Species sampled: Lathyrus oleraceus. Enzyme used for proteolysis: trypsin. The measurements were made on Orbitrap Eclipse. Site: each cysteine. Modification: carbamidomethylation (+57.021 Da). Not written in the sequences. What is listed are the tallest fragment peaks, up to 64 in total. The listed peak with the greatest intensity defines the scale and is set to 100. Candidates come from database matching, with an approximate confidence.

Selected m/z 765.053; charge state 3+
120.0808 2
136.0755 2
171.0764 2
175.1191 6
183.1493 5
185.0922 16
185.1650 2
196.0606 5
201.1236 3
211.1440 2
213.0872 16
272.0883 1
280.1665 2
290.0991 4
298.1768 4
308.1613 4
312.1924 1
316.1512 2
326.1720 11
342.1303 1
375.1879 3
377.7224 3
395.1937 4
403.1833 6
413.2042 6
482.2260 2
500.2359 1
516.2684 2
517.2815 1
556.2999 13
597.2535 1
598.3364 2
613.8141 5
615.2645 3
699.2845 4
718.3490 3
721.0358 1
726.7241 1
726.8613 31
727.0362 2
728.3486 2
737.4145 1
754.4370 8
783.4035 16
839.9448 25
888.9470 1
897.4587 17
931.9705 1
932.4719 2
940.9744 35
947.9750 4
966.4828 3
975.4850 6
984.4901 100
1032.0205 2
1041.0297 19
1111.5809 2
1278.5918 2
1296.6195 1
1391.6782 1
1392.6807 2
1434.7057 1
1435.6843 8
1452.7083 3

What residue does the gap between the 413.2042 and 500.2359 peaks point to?
The peaks are 87.0317 apart, matching serine (S) with residue mass 87.0320.

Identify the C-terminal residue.
R, that is, arginine.

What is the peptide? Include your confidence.
DPISSDIIPEDELDRFYLR
Posterior probability: 0.99

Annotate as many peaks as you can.
120.0808 -> imm. F; 136.0755 -> imm. Y; 175.1191 -> y1; 183.1493 -> int(PI-CO); 185.0922 -> a2; 201.1236 -> int(IS); 211.1440 -> int(PI); 213.0872 -> b2; 272.0883 -> int(SSD-H2O); 290.0991 -> int(SSD); 298.1768 -> a3; 308.1613 -> b3-H2O; 316.1512 -> int(SDI); 326.1720 -> b3; 342.1303 -> int(PED); 377.7224 -> y5 2+; 395.1937 -> b4-H2O; 403.1833 -> int(ISSD); 413.2042 -> b4; 482.2260 -> b5-H2O; 500.2359 -> b5; 556.2999 -> y8 2+; 597.2535 -> b6-H2O; 598.3364 -> y4; 613.8141 -> y9 2+; 615.2645 -> b6; 699.2845 -> int(PEDELD); 718.3490 -> y11-NH3 2+; 726.8613 -> y11 2+; 728.3486 -> b7; 737.4145 -> y5-NH3; 754.4370 -> y5; 783.4035 -> y12 2+; 839.9448 -> y13 2+; 888.9470 -> y14-NH3 2+; 897.4587 -> y14 2+; 931.9705 -> y15-H2O 2+; 932.4719 -> y15-H2O 2+ 13C; 940.9744 -> y15 2+; 975.4850 -> y16-H2O 2+; 984.4901 -> y16 2+; 1032.0205 -> y17-H2O 2+; 1041.0297 -> y17 2+; 1434.7057 -> y11-H2O; 1435.6843 -> y11-NH3; 1452.7083 -> y11

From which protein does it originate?
Protein Ycf2 (ycf2, D5MAH4, Pisum sativum), residues 1253 to 1271 (not unique: other genes encoding it, 2).

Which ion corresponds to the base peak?
Ion y16 2+ is the peak at m/z 984.4901: the last 16 residues (SSDIIPEDELDRFYLR), charge 2+.

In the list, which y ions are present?
y1, y4, y5, y8, y9, y11, y12, y13, y14, y15, y16 and y17.